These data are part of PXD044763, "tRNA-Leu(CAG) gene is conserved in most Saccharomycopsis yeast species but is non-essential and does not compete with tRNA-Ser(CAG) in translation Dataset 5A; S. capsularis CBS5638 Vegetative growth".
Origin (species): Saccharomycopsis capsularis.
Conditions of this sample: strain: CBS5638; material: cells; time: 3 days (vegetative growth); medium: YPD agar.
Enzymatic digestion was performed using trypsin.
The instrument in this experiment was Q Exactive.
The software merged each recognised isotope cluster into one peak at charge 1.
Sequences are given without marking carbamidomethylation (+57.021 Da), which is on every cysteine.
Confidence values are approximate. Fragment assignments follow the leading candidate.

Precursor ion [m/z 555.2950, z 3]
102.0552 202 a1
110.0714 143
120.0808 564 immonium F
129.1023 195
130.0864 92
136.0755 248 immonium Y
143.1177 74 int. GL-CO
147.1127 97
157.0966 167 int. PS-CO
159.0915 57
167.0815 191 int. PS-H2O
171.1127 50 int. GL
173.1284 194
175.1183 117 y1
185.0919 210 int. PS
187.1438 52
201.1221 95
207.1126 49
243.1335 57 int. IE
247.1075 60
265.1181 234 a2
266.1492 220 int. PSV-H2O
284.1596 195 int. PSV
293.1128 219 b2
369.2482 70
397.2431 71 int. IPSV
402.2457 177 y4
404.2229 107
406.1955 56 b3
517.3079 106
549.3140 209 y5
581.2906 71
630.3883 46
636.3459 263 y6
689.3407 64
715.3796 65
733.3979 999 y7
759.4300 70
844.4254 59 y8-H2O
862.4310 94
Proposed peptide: EYIPSVIEPSFGLGR (secure)
PTMs: none | Formula: C77H118N18O23 | Theoretical neutral mass: 1662.8617 Da | Error: +0.9 ppm | Explained intensity: 73% | Cleavages seen: 7 of 14 | From protein: glycine--tRNA ligase (DASC09_035270, A0AAV5QNU7) | Residues: 578-592 | Observed mass: 1662.863 Da | Order taken from the database: E1-Y2, P4-E8, G12-G14